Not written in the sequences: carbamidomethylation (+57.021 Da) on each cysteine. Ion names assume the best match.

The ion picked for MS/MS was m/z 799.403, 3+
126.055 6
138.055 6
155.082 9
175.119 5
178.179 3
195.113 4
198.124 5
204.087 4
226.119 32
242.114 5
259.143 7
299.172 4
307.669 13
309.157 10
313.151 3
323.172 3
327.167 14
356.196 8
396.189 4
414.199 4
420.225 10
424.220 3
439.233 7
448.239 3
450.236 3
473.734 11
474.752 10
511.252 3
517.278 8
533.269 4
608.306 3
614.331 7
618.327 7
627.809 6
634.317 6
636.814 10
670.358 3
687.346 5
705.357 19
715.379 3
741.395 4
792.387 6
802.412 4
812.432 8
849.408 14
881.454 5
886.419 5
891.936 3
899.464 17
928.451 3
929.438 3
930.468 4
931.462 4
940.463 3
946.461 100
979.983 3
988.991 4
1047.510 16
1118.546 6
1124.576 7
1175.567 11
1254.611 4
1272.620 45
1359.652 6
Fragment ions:
ion	m/z
y1 +R	175.119
y5	533.269
y6 +T	634.317
y7 +A	705.357
y8 +S	792.387
y9 +G	849.408
y10 +P	946.461
y10++	473.734
y11 +T	1047.510
y12 +A	1118.546
y13 +G	1175.567
y14 +P	1272.620
y14++	636.814
y15 +S	1359.652
y20++	891.936
y21++ +P	940.463
y22++ +P	988.991
b2 +PQ	226.119
b3 +P	323.172
b4 +P	420.225
b5 +P	517.278
b6 +P	614.331
b12	1124.576
y7-H2O	687.346
y10-H2O	928.451
y10-NH3	929.438
y14-H2O	1254.611
y14-H2O++	627.809
y21-H2O++	931.462
y22-H2O++	979.983
a2	198.124
internal PG	155.082
internal PP	195.113
internal SPG	242.114
internal ASPG	313.151
internal PSAA	327.167
internal PSAAS	414.199
internal PPSAA	424.220
internal PPPSA	450.236
internal PPSAAS	511.252
Rank 1: PQPPPPPPSAASPGATPGSATASAER (0.90)
Chemical formula: C103H162N30O36 | Calculated monoisotopic mass: 2395.1768 Da | Explained intensity: 74%

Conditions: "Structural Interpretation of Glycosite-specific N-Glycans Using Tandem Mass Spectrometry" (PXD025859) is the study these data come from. Sample conditions: organism: Mus musculus; material: brain; treatment: hexosaminidase. The proteins underwent trypsin digestion. Acquisition details: instrument Orbitrap Fusion Lumos, fragmentation HCD.